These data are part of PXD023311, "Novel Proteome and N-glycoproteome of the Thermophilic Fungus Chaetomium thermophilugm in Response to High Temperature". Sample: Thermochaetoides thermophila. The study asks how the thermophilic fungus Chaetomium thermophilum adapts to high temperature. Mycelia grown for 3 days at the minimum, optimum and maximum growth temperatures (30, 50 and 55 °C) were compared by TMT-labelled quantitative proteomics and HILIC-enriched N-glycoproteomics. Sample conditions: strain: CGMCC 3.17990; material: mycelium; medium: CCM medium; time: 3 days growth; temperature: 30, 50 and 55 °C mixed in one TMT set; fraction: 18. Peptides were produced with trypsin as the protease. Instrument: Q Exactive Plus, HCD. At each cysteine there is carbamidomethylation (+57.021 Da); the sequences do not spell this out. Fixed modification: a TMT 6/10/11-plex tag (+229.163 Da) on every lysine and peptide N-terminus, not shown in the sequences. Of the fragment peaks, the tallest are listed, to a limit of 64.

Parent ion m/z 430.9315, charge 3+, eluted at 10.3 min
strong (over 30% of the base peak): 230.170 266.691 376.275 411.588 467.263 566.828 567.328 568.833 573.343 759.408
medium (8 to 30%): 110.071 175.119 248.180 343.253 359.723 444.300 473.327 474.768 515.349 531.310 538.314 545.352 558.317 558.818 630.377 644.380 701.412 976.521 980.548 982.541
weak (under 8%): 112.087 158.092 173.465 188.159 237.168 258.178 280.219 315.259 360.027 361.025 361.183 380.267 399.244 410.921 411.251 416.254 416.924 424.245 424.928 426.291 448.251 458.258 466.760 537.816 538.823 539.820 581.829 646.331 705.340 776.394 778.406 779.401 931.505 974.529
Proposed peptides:
1. LTEADRK, probability 99%
Theoretical neutral mass: 1289.7709 Da; Precursor error: +1.4 ppm; Explained intensity: 41%; Backbone bonds with an ion: 6 of 6; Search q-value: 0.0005; From protein: RNA binding protein (CTHT_0008540, G0S030); Species: Chaetomium thermophilum; Neutral mass: 1289.773 Da; Residues whose order the peaks leave open: none
Peak annotations:
- 112.087: imm(R-NH3)
- 230.170: cleaved tag
- 258.178: y2-NH3^2
- 266.691: y2^2
- 315.259: a1
- 343.253: b1
- 359.723: y4^2
- 376.275: y1
- 424.245: y5^2
- 424.928: p-H2O^3
- 426.291: b2-H2O
- 444.300: b2
- 458.258: b6^2
- 474.768: y6^2
- 515.349: y2-NH3
- 545.352: a3
- 573.343: b3
- 630.377: y3-NH3
- 644.380: b4
- 701.412: y4-NH3
- 759.408: b5
- 931.505: y6-NH3